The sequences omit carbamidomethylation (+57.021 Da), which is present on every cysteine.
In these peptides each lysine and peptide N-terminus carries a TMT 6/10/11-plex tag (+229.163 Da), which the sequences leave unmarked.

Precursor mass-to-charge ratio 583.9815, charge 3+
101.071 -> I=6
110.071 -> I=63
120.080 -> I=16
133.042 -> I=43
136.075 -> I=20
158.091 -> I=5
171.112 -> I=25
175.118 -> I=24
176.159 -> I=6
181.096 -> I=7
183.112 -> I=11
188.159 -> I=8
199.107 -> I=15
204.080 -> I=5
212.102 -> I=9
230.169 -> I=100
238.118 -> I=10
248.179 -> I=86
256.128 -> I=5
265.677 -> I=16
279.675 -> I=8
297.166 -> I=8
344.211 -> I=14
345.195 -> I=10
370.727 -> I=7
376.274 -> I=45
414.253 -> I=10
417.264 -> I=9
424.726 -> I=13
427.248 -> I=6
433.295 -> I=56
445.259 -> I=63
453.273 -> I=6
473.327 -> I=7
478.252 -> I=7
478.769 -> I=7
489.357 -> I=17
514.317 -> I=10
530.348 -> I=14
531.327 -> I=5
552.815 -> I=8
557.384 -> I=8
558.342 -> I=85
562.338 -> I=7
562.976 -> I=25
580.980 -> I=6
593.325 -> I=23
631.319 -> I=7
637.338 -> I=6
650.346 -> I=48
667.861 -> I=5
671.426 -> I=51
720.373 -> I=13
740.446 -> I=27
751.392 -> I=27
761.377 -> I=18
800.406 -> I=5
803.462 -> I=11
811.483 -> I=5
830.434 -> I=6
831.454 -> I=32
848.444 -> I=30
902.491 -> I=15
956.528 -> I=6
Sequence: NTIICAPTGCGK
Estimated confidence: very strong
Modifications: only the fixed ones
Monoisotopic mass: 1748.9319 Da
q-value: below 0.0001
Protein: Antiviral innate immune response receptor RIG-I (Rigi, Q6Q899)
Order not fixed by the main ion series: none
Annotation:
* 133.04 = immonium C(cam)
* 171.11 = internal-PT-CO
* 181.10 = internal-PT-H2O
* 199.11 = internal-PT
* 230.17 = whole tag
* 238.12 = internal-PTG-H2O
* 256.13 = internal-PTG
* 297.17 = y3 2+
* 344.21 = b1
* 376.27 = y1
* 417.26 = a2
* 424.73 = y6 2+
* 427.25 = b2-H2O
* 433.30 = y2
* 445.26 = b2
* 530.35 = a3
* 558.34 = b3
* 593.33 = y3
* 650.35 = y4
* 671.43 = b4
* 751.39 = y5
* 803.46 = a5
* 830.43 = y6-H2O
* 831.45 = b5
* 848.44 = y6
* 902.49 = b6

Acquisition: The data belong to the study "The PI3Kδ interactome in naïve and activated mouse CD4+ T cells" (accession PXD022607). The sample comes from Mus musculus. Recorded for this sample: material: CD4+ T cell blasts; extract: streptavidin affinity purification; mixed: p110δ-AviTag vs control pull-down, unstimulated vs TCR-stimulated. Proteins were proteolysed with trypsin. The instrument was Q Exactive Plus, and the fragmentation method was HCD.